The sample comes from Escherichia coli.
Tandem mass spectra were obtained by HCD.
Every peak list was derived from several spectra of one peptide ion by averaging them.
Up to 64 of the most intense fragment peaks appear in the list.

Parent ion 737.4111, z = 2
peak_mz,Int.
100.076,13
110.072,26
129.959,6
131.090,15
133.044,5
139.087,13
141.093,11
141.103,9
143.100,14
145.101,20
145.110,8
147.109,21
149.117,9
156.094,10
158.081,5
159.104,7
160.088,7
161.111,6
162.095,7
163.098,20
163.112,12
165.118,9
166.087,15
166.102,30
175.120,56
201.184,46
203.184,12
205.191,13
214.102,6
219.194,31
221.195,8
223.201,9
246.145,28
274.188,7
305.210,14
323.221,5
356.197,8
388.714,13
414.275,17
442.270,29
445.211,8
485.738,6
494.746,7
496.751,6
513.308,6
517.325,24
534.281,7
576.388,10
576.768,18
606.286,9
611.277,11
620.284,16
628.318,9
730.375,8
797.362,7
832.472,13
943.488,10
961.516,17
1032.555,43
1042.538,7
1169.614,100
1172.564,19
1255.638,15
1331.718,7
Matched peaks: 175.120: y1, 274.188: y2, 832.472: y7, 961.516: y8, 1032.555: y9, 442.270: b1, 513.308: b2, 445.211: b5 2+, 494.746: b6 2+, 485.738: b6-H2O 2+, 414.275: a1, 110.072: imm(H), 133.044: imm(C(cam)), 305.210: whole tag
Putative IDs:
#1 (itraq8)-HAEC(cam)SVLVVR, probability 99%
Modified residues: an iTRAQ 8-plex tag on the N-terminus and carbamidomethylation on C4
Monoisotopic mass: 1472.8076 Da
From protein: Universal stress protein F (uspF, P37903)
Protein positions: 135-144
Order not fixed by the main ion series: C4-S5, L7-V8